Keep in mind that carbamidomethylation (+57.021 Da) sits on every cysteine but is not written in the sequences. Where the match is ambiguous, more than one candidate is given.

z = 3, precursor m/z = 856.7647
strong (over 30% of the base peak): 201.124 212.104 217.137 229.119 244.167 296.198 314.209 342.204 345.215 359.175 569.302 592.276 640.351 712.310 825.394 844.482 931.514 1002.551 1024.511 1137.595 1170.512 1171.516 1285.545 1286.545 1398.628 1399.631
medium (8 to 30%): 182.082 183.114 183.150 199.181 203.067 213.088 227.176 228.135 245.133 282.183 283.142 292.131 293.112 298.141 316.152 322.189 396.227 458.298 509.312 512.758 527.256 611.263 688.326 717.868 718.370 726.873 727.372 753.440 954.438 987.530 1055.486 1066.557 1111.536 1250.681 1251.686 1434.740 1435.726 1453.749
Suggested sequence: MINPALINPDPLSDEDKLPNAQY
Estimated confidence: 0.90
PTMs: none
Formula: C113H178N28O38S
Precursor error: +5.6 ppm
Intensity explained: 12%
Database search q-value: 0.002
Neutral mass: 2567.272 Da
Cleavage: one end was not made by the enzyme
Order taken from the database: M1-I2, P4-L6, N8-L18, P19-Q22
Marked peaks: y1 = 182.082, a2 = 217.137, b2 = 245.133, y2-H2O = 292.131, y2-NH3 = 293.112, b3 = 359.175, y5 = 592.276, b6 = 640.351, y6-NH3 = 688.326, b7 = 753.440

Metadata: This sample is of Nematostella vectensis origin. The sample: material: whole polyps (3 females pooled); strain: North Carolina population; treatment: control (20 °C, normal conditions). Protease used: trypsin. Instrument: Q Exactive; fragmentation: HCD.